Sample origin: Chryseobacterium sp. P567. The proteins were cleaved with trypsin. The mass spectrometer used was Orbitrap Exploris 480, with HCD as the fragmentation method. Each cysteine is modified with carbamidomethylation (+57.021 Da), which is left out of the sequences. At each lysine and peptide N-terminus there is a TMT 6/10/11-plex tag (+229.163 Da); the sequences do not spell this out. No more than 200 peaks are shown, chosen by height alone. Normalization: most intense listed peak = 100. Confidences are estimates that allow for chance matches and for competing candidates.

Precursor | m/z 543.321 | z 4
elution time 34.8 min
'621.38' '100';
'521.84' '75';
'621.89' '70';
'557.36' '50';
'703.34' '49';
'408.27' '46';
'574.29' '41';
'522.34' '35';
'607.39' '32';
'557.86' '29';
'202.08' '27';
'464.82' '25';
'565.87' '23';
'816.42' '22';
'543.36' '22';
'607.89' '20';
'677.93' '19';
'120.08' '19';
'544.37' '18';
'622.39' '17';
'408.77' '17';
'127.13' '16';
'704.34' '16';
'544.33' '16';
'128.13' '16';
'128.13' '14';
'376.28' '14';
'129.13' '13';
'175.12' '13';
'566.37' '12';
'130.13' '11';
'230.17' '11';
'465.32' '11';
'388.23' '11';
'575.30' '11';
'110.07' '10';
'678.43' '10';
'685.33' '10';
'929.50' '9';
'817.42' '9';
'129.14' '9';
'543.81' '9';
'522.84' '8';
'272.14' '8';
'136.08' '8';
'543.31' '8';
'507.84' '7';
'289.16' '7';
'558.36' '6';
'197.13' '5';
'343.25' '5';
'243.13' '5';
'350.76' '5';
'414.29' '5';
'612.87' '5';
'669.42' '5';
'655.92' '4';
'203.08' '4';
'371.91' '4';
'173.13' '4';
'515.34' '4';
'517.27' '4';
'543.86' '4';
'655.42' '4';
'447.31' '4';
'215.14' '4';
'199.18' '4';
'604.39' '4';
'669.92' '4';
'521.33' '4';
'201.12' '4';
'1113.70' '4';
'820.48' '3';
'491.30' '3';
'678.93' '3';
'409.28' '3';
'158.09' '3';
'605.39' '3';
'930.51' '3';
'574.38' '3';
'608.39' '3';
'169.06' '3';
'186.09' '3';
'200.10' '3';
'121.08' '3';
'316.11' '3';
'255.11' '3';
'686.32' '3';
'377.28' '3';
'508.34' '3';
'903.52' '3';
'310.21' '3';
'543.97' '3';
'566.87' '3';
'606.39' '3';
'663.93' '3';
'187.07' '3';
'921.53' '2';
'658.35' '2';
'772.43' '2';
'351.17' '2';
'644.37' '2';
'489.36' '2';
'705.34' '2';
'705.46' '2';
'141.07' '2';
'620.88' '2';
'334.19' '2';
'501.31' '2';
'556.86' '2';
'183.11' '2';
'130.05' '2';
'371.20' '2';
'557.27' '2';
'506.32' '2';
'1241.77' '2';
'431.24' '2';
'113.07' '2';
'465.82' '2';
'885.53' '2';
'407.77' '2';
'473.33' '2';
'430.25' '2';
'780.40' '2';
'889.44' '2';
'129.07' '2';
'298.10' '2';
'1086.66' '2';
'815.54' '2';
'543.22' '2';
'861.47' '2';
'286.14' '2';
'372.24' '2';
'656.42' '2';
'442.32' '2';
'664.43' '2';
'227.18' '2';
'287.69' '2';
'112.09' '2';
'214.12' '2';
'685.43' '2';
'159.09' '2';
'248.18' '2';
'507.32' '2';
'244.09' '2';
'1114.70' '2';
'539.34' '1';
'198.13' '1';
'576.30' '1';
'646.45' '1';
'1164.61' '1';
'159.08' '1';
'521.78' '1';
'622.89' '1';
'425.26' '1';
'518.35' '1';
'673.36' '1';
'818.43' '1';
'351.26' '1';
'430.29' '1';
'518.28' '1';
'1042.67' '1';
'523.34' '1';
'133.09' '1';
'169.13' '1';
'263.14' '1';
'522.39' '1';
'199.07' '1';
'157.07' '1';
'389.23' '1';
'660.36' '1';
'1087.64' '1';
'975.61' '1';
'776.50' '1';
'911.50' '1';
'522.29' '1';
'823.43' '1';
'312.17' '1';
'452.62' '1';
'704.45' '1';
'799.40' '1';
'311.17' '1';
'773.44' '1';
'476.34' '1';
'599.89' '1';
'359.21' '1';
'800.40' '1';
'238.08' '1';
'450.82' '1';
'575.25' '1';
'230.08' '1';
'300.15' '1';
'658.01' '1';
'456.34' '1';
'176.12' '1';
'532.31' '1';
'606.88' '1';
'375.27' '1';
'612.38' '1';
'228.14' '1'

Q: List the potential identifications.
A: IKDINAQLLEGEVNR
Chance of being right: 99%

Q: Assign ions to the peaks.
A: b7^2 at 621.38, b5^2 at 521.84, b7^2 13C at 621.89, b6^2 at 557.36, y6 at 703.34, b3^2 at 408.27, y5 at 574.29, b5^2 13C at 522.34, b6^2 13C at 557.86, b4^2 at 464.82, y7 at 816.42, b8^2 at 677.93, b7^2 13C2 at 622.39, b3^2 13C at 408.77, tag reporter at 127.13, y6 13C at 704.34, tag reporter at 128.13, tag reporter at 128.13, tag reporter at 129.13, y1 at 175.12, tag reporter at 130.13, cleaved tag at 230.17, b4^2 13C at 465.32, y3 at 388.23, y5 13C at 575.30, b8^2 13C at 678.43, y6-H2O at 685.33, y8 at 929.50, y7 13C at 817.42, tag reporter at 129.14, b5^2 13C2 at 522.84, y2-NH3 at 272.14, y2 at 289.16, b6^2 13C2 at 558.36, b1 at 343.25, int LE at 243.13, b2^2 at 350.76, b7-NH3^2 at 612.87, b8-NH3^2 at 669.42, y4 at 517.27, int LE-CO at 215.14, int LL-CO at 199.18, b8-NH3^2 13C at 669.92, b6 at 1113.70, b8^2 13C2 at 678.93, b3^2 13C2 at 409.28, y1-NH3 at 158.09, y8 13C at 930.51, int EG-H2O at 169.06, int NA at 186.09, int AQ at 200.10, int EGE at 316.11, y6-NH3 at 686.32, int EG at 187.07, y6 13C2 at 705.34, y3-NH3 at 371.20, y5-NH3 at 557.27, b7 at 1241.77, b4^2 13C2 at 465.82, int EGE-H2O at 298.10, b3 at 815.54, int GEV at 286.14, int LL at 227.18, imm. R-NH3 at 112.09, int VN at 214.12, b6 13C at 1114.70, y5 13C2 at 576.30, int EG-CO at 159.08, b7^2 13C3 at 622.89, y7 13C2 at 818.43, b2^2 13C at 351.26, y4 13C at 518.28, b5 at 1042.67, b5^2 13C3 at 523.34, y3 13C at 389.23, y8-H2O at 911.50, y7-NH3 at 799.40, y7-NH3 13C at 800.40, int LEG at 300.15, y1 13C at 176.12, b7-H2O^2 at 612.38, int IN at 228.14

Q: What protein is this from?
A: Gamma carbonic anhydrase family protein (EG352_11335, A0A1Z3W4E7, Chryseobacterium indologenes), residues 143 to 157 (not unique: other genes encoding it, 1).

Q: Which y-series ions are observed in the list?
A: y1, y2, y3, y4, y5, y6, y7 and y8.